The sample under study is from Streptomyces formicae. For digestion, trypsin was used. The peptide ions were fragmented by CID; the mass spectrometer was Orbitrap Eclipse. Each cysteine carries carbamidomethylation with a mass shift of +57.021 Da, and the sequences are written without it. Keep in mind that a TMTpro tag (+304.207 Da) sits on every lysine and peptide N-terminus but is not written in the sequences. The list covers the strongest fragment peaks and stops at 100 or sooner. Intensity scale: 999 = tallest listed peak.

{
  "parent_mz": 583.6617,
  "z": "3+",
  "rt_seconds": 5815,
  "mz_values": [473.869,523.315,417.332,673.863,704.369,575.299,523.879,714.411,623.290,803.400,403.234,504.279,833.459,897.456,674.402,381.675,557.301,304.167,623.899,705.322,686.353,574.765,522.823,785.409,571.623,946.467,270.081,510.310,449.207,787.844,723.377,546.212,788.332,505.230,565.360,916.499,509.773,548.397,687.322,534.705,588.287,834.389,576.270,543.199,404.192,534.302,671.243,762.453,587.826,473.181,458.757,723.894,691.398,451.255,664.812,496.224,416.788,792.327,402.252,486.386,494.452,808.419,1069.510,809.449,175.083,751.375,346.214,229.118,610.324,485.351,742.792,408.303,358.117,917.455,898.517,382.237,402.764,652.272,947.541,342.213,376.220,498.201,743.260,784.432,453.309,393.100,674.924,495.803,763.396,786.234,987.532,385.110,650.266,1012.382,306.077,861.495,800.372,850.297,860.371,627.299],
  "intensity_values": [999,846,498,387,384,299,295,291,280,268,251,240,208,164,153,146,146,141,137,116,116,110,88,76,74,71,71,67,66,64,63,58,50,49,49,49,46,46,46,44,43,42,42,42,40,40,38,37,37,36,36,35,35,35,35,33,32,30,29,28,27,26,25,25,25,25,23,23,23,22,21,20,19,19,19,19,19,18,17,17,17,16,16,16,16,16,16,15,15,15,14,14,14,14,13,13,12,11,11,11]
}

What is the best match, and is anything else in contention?
1. SADLAALVEATVER: 99%

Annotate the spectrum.
304.167: y2
403.234: y3
458.757: y8^2
504.279: y4
557.301: y5-H2O
575.299: y5
686.353: y6-H2O
687.322: y6-NH3
691.398: b4
704.369: y6
762.453: b5
785.409: y7-H2O
803.400: y7
833.459: b6
898.517: y8-H2O
916.499: y8
987.532: y9

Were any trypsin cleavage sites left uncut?
It has none.